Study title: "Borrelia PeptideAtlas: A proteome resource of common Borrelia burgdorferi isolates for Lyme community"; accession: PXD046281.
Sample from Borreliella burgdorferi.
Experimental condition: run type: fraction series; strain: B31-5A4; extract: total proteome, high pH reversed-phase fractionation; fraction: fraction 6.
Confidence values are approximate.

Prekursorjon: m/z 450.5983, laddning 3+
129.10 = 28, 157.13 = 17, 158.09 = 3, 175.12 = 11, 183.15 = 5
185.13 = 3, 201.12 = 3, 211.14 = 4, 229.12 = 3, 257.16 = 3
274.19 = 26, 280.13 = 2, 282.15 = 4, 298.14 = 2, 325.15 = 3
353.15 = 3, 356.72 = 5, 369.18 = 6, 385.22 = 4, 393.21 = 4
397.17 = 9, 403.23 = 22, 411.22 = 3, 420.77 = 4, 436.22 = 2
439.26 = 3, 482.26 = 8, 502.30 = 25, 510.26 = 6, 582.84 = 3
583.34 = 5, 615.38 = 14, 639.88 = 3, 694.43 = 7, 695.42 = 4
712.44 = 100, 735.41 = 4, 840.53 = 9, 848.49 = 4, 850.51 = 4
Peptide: no confident match
Precursor neutral mass: 1348.773 Da